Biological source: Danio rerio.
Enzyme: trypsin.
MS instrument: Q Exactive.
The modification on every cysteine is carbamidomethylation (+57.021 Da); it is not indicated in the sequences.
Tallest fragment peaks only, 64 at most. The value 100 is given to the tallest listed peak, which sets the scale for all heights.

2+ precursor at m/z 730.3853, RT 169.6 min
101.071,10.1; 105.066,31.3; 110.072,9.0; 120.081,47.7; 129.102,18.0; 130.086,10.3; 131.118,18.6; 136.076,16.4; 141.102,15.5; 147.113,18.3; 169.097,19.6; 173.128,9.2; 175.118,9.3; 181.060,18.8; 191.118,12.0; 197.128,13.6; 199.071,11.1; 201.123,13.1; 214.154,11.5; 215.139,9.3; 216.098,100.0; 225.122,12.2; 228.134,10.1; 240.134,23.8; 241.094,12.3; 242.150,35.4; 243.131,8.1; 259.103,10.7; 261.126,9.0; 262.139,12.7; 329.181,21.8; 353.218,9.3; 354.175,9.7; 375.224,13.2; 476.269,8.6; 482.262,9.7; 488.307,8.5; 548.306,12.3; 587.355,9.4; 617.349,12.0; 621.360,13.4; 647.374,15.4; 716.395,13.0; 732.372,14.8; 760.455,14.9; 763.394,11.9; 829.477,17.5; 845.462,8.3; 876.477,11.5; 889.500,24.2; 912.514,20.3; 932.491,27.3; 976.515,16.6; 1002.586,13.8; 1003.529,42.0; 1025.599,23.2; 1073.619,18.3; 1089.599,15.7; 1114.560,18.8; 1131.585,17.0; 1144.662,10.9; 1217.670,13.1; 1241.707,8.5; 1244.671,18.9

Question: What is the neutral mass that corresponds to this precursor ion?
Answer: Using (m/z − 1.00728) × 2, the mass is 1458.756 Da.

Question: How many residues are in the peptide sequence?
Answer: Residues: 13.

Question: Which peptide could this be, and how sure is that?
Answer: SQLQASIDEILDK
Assignment confidence: very strong

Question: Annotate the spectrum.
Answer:
101.071,Q immonium
129.102,y1-H2O
130.086,y1-NH3
147.113,y1
199.071,b2-NH3
216.098,b2
262.139,y2
329.181,b3
375.224,y3
488.307,y4
617.349,y5
732.372,y6
845.462,y7
932.491,y8
1003.529,y9
1114.560,y10-NH3
1131.585,y10
1244.671,y11

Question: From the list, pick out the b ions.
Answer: b2 and b3.